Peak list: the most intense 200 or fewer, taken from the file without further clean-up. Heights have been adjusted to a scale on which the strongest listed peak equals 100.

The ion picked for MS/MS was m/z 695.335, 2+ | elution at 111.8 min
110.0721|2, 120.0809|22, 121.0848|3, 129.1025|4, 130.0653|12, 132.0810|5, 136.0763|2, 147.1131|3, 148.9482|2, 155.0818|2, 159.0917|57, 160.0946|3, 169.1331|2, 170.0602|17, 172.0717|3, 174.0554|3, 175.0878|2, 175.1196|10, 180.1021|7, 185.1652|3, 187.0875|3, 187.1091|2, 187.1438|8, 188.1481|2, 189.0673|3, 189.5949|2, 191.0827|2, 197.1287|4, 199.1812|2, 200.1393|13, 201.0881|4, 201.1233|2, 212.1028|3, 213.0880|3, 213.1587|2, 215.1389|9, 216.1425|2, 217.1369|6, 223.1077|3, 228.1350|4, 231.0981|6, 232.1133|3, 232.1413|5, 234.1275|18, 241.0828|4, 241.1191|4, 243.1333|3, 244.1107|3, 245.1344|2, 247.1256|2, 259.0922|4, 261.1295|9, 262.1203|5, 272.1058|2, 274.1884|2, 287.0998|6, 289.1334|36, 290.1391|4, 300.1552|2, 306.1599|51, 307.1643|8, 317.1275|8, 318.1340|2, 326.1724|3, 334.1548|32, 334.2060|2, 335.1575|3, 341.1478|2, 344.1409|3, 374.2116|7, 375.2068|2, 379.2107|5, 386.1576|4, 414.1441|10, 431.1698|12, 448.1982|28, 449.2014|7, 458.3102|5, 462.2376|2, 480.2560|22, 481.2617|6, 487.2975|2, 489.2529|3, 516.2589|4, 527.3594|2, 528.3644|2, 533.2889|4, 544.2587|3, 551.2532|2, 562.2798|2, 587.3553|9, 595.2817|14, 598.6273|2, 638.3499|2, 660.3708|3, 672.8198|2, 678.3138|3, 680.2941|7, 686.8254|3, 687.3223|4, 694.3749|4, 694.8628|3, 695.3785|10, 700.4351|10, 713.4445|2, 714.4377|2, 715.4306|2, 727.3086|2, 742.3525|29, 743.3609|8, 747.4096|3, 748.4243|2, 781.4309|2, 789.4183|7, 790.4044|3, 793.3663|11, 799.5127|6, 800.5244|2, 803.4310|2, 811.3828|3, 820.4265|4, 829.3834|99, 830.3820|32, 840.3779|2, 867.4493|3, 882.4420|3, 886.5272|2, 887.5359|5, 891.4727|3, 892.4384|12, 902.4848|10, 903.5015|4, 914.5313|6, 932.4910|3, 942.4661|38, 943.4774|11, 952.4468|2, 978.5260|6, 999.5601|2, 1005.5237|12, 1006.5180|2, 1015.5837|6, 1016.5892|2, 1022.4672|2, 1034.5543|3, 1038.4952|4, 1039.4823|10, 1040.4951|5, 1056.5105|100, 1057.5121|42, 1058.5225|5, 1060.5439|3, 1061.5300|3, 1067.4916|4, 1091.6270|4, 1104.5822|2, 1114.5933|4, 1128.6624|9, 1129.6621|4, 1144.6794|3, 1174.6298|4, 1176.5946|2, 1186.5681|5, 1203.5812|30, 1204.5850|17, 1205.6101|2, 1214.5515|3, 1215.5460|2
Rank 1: WFNISFDTFGR
Confidence: 0.99
Competing matches: none found
Modified residues: none
Elemental formula: C67H88N16O17
Explained intensity: 57%
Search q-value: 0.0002
Protein's organism: Rattus norvegicus
Observed mass: 1388.655 Da
Residues whose order the peaks leave open: none
Peak identities:
1056.51  y9
829.38  y7
159.09  imm(W)
306.16  a2
1057.51  y9 13C
942.47  y8
334.15  b2
830.38  y7 13C
1203.58  y10
742.35  y6
448.20  b3
480.26  y4
120.08  imm(F)
1204.59  y10 13C
595.28  y5
200.14  int NI-28
431.17  b3-17
943.48  y8 13C
175.12  y1
1039.48  y9-17
307.16  a2 13C
743.36  y6 13C
449.20  b3 13C
481.26  y4 13C
262.12  int FN
232.14  y2
379.21  y3
1058.52  y9 13C2
228.14  int NI
1038.50  y9-18
687.32  precursor-17^2+ 13C
335.16  b2 13C
544.26  b4-17
160.09  imm(W) 13C
121.08  imm(F) 13C
686.83  precursor-17^2+
462.24  int FNIS
201.12  int IS
Apparently also in the isolation window: GNDVLVIEC[Methylthio]NLR, 2+, precursor 695.85. Ions: b2 172.07, b3 287.10, y6 793.37, y7 892.44, y8 1005.52

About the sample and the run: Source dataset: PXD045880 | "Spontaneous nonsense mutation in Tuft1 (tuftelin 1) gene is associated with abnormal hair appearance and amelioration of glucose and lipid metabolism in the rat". organism=Rattus norvegicus. The protein sample was treated with trypsin for digestion. Spectra were acquired by HCD fragmentation; the instrument was Orbitrap Exploris 480.